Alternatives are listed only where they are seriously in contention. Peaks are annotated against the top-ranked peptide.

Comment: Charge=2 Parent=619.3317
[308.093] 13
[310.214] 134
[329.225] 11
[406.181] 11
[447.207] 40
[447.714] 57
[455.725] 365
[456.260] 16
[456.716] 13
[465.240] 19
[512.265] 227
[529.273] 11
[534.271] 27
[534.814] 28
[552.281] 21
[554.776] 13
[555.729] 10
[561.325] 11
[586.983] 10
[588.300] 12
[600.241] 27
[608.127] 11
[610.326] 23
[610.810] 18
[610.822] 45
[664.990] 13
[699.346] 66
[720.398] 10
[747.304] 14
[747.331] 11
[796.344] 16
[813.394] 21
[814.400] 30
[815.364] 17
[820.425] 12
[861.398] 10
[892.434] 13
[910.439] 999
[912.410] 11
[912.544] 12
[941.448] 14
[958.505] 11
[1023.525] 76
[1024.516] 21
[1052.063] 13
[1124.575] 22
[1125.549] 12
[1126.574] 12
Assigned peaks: {"y(4)": 465.240, "y(5) +S": 552.281, "y(6) +F": 699.346, "y(7) +N": 813.394, "y(8) +P": 910.439, "y(8)++": 455.725, "y(9) +I": 1023.525, "y(9)++": 512.265, "y(10) +T": 1124.575, "y(5)-H2O": 534.271, "y(8)-H2O": 892.434, "y(8)-NH3++": 447.207, "b(3)-H2O": 310.214, "precursor-H2O++": 610.326, "precursor-NH3++": 610.822}
Suggested sequence: ITIPNFSGNFK [0.99]
Modified residues: none | Formula: C58H88N14O16 | Calculated monoisotopic mass: 1236.6503 Da | Mass error: -1.2 ppm | Explained intensity: 80% | Protein's organism: Bos taurus | Measured neutral mass: 1236.649 Da

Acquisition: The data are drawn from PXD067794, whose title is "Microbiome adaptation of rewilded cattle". The sample originates from Bos taurus. Microbial cells washed off faeces with tert-butanol/Tween buffer, bead-beaten in SDS lysis buffer, cleaned by SDS-PAGE, in-gel trypsin digestion; nano-LC-MS/MS on a timsTOF Pro. Conditions of this sample: material: feces; setting: rewilded free-ranging herd, forest and coastal foraging; extract: microbial cell protein, in-gel tryptic digest. Digested with trypsin. Measured on timsTOF Pro.